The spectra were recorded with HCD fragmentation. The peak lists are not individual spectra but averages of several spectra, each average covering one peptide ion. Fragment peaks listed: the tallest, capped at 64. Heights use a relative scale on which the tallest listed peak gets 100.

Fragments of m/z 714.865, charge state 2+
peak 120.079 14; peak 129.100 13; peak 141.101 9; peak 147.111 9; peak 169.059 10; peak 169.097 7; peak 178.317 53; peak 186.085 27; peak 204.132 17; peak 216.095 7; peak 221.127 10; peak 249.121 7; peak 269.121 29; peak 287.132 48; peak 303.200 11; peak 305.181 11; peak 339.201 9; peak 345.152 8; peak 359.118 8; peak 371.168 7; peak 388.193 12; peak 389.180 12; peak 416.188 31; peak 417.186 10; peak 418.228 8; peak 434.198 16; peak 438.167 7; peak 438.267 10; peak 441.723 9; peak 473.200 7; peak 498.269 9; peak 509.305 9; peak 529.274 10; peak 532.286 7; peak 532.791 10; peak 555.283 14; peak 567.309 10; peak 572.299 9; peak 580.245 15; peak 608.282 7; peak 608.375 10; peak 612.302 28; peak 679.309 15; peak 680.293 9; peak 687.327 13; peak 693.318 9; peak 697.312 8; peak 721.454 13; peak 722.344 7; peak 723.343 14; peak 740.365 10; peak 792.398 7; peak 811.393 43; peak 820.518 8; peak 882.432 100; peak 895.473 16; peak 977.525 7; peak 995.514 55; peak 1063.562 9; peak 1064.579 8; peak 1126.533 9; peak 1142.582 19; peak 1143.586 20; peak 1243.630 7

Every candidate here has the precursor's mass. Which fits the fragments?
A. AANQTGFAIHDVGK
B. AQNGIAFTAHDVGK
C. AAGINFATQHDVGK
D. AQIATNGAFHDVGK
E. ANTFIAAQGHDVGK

Answer: E
Tally of matched b and y ions: 6 for A, 7 for B, 6 for C, 6 for D and 16 for E.

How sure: very strong
Ion assignments: 147.111 = y1; 204.132 = y2; 303.200 = y3; 418.228 = y4; 555.283 = y5; 612.302 = y6; 740.365 = y7; 811.393 = y8; 882.432 = y9; 441.723 = y9 2+; 995.514 = y10; 1142.582 = y11; 1243.630 = y12; 186.085 = b2; 287.132 = b3; 434.198 = b4; 129.100 = y1-H2O; 722.344 = y7-H2O; 169.059 = b2-NH3; 269.121 = b3-H2O; 416.188 = b4-H2O; 529.274 = b5-H2O; 216.095 = NT internal; 221.127 = TF-CO internal; 249.121 = TF internal; 438.167 = QGHD internal; 120.079 = imm(F); 417.186 = b4-H2O isotope; 1143.586 = y11 isotope